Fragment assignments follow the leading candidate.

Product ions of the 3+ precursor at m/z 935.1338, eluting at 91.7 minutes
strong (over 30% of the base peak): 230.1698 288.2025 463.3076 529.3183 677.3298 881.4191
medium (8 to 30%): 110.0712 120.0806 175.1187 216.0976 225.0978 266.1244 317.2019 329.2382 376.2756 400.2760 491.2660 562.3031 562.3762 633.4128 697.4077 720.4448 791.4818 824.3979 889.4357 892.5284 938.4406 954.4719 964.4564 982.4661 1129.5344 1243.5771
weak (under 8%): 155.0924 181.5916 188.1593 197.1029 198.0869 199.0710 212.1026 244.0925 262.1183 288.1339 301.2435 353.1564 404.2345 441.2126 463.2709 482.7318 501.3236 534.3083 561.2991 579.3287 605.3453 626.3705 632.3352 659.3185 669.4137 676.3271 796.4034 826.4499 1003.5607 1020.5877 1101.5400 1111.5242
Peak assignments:
| m/z | ion |
|---|---|
| 376.28 | y1 |
| 463.31 | y2 |
| 562.38 | y3 |
| 633.41 | y4 |
| 720.44 | y5 |
| 791.48 | y6 |
| 892.53 | y7 |
| 1020.59 | y8 |
| 579.33 | y9^2 |
| 317.20 | b1 |
| 404.23 | b2 |
| 491.27 | b3 |
| 562.30 | b4 |
| 677.33 | b5 |
| 824.40 | b6 |
| 881.42 | b7 |
| 982.47 | b8 |
| 1129.53 | b9 |
| 1243.58 | b10 |
| 1003.56 | y8-NH3 |
| 659.32 | b5-H2O |
| 964.46 | b8-H2O |
| 1111.52 | b9-H2O |
| 463.27 | a3 |
| 534.31 | a4 |
| 796.40 | a6 |
| 954.47 | a8 |
| 1101.54 | a9 |
| 197.10 | internal-SH-CO |
| 198.09 | internal-NT-H2O |
| 216.10 | internal-NT |
| 225.10 | internal-SH |
| 262.12 | internal-FN |
| 266.12 | internal-HQ |
| 353.16 | internal-QSH |
| 110.07 | imm H |
| 120.08 | imm F |
| 230.17 | cleaved tag |
Proposed sequence: [+229.1629]-SSSADFGTFNTSQSHQTASAVSK[+229.1629]
Confidence: very high, 99%
Modified residues: a TMT 6/10/11-plex tag on the N-terminus and a TMT 6/10/11-plex tag on K23
Chemical formula: C113[13C]8H189N31[15N]2O43
Theoretical neutral mass: 2802.3826 Da
Error: -1.1 ppm
Cleavages seen: 19 of 22
Neutral mass: 2802.380 Da
Order not fixed by the main ion series: T11-S14

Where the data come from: This one is from Sus scrofa domesticus. Conditions of this sample: material: lung tissue; tmt mix: control and hydrogen sulfide inhalation lung samples; fraction: fraction 4. Enzymatic digestion was performed using trypsin. How were the spectra acquired? On Orbitrap Fusion Lumos, using HCD.